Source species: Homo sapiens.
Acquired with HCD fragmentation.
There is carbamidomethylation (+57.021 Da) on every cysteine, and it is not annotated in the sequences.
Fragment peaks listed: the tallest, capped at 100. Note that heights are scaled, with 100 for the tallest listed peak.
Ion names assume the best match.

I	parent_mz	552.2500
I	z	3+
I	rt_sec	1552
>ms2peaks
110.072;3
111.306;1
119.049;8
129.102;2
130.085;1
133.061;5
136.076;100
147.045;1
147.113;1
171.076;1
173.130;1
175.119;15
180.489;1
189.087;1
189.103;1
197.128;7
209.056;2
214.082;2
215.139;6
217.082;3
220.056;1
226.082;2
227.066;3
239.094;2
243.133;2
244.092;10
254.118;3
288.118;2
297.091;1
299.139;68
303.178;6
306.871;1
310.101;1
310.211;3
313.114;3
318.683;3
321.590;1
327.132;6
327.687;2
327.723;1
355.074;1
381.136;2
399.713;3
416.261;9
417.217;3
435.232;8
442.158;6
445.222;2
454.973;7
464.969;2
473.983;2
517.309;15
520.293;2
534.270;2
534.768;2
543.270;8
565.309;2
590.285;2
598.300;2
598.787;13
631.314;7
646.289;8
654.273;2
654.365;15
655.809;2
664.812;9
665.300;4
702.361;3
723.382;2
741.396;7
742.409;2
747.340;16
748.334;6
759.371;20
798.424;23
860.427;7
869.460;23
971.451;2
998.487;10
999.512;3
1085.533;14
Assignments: y(1) +R 175.119, y(2) +Q 303.178, y(3) +I 416.261, y(4) +T 517.309, y(5) +H 654.365, y(5)^2 327.687, y(6) +S 741.396, y(7) +G 798.424, y(7)^2 399.713, y(8) +A 869.460, y(8)^2 435.232, y(9) +E 998.487, y(10) +S 1085.533, y(10)^2 543.270, y(12)^2 +N(deam)Q 664.812, b(2) +YY 327.132, b(3) +N(deam) 442.158, y(5)-H2O^2 318.683, y(6)-H2O 723.382, y(10)-H2O^2 534.270, y(11)-H2O^2 598.300, y(11)-NH3^2 598.787, y(12)-H2O^2 655.809, a(2) 299.139, internal SE-CO 189.087, internal TI-H2O 197.128, internal TI 215.139, internal SE 217.082, internal N(deam)Q 244.092, internal SEA 288.118, immonium H 110.072, immonium Y 136.076, y(10)-H2O^2+i 534.768
Potential peptides:
- YYN(deam)QSEAGSHTIQR, 95%
Calculated monoisotopic mass: 1653.7383 Da
Precursor error: -6.1 ppm
Share of listed intensity explained: 72%
Neutral mass: 1653.728 Da
Residues the ladder does not order: none